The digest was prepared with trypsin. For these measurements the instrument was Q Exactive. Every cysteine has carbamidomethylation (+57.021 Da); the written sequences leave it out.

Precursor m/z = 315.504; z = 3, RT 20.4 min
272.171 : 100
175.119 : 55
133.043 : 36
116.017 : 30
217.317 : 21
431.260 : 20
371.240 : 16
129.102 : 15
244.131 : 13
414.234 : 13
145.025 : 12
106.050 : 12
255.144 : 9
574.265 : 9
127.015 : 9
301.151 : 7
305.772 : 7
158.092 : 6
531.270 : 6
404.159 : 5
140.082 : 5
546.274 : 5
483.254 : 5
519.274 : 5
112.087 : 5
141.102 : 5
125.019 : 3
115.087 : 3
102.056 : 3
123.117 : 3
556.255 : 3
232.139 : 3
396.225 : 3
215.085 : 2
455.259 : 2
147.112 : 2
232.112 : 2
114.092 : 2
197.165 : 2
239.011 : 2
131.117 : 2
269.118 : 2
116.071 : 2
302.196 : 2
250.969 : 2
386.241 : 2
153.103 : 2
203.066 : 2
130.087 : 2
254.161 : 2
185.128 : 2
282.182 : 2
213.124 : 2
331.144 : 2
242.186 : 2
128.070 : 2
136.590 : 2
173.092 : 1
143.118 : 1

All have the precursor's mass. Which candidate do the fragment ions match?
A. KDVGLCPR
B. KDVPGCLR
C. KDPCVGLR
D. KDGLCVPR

Best fit: D
The b and y ions that match come to 4 for A, 2 for B, 2 for C and 9 for D.

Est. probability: 0.99
Peak identities: 112.087 is R-NH3 immonium, 133.043 is C(cam) immonium, 136.590 is y2 2+, 158.092 is y1-NH3, 175.119 is y1, 244.131 is b2, 254.161 is y2-H2O, 255.144 is y2-NH3, 272.171 is y2, 301.151 is b3, 331.144 is int GLC, 371.240 is y3, 386.241 is a4, 396.225 is b4-H2O, 414.234 is b4, 531.270 is y4, 546.274 is a5, 556.255 is b5-H2O, 574.265 is b5